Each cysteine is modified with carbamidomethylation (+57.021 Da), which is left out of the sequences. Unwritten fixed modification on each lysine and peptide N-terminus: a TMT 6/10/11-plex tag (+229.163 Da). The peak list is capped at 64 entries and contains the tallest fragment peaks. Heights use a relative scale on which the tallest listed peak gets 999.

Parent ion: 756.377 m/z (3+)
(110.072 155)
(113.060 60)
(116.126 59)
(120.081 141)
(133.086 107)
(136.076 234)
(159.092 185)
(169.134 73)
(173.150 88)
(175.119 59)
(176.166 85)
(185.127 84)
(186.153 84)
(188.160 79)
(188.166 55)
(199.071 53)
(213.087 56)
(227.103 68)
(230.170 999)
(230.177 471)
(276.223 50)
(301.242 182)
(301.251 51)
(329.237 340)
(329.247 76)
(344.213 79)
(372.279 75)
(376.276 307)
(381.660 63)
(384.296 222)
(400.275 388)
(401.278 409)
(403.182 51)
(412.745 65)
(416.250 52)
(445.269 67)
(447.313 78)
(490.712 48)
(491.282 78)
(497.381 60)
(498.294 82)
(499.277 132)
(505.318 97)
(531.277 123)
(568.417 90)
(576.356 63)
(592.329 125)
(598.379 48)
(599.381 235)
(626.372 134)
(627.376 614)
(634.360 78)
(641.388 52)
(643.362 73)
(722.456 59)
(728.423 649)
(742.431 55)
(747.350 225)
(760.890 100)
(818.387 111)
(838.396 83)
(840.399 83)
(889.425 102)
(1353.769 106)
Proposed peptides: {"WDTDAAWGMDRVEEK": "secure, 99%"}
Modified residues: only the fixed ones
Formula: C94[13C]8H153N23[15N]2O31S
Monoisotopic mass: 2266.1094 Da
Intensity explained: 26%
Bonds covered: 9 of 14
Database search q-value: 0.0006
Protein: ADP-ribosylation factor GTPase-activating protein 2 (ARFGAP2, Q8N6H7)
Residues: 373-387
Protein's organism: Homo sapiens
Peaks accounted for: 159.092 -> W immonium; 230.170 -> intact tag; 376.276 -> y1; 416.250 -> b1; 445.269 -> y5^2; 505.318 -> y2; 531.277 -> b2; 634.360 -> y3; 747.350 -> b4; 760.890 -> y11^2; 818.387 -> b5; 889.425 -> b6

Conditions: The sample was prepared from Homo sapiens. Conditions of this sample: run type: fraction series; material: cells; fraction: 3. The sample was digested using trypsin. Mass spectrometer: Q Exactive HF. Fragmentation method: HCD.